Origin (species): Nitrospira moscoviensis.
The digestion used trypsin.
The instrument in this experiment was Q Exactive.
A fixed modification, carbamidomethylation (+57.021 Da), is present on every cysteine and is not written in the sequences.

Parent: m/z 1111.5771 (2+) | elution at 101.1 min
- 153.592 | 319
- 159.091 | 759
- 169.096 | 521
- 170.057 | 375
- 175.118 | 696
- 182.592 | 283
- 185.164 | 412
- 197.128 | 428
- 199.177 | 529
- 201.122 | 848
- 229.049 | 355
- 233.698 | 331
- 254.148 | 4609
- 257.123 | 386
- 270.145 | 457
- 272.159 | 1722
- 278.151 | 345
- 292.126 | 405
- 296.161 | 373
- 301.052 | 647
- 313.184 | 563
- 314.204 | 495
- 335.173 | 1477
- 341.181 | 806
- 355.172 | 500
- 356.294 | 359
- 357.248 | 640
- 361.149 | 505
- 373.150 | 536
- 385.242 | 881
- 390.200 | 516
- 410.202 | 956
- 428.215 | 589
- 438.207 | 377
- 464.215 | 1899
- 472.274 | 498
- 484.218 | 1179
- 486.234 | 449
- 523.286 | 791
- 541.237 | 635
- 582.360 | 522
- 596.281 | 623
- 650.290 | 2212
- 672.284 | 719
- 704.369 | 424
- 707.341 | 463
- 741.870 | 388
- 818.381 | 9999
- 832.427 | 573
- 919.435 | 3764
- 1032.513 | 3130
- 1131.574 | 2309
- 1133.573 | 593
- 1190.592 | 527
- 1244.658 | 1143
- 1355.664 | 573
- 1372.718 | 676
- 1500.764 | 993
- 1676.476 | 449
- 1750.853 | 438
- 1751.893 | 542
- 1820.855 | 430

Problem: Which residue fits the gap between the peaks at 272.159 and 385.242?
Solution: Between the peaks lies a gap of 113.083, matching leucine or isoleucine (L/I), for which the residue mass is 113.084.

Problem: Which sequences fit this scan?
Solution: {"ASLLSSYGAQLVLTPAWEGMK": "99%"}

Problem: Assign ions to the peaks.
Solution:
- imm W, 159.091
- PA internal, 169.096
- SL internal, 201.122
- b3-H2O, 254.148
- GAQ internal, 257.123
- TPA internal, 270.145
- b3, 272.159
- y2, 278.151
- YGA internal, 292.126
- AQL internal, 313.184
- SLL internal, 314.204
- y3, 335.173
- PAW internal, 355.172
- a4, 357.248
- WEG internal, 373.150
- b4, 385.242
- y4, 464.215
- b5, 472.274
- PAWE internal, 484.218
- PAWEG internal, 541.237
- y5, 650.290
- y7, 818.381
- y15++, 832.427
- y8, 919.435
- y9, 1032.513
- y10, 1131.574
- y11, 1244.658
- y12, 1372.718
- y14, 1500.764
- y16, 1750.853
- y17-NH3, 1820.855

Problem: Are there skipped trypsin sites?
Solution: There are none.

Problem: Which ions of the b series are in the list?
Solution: b3, b4 and b5.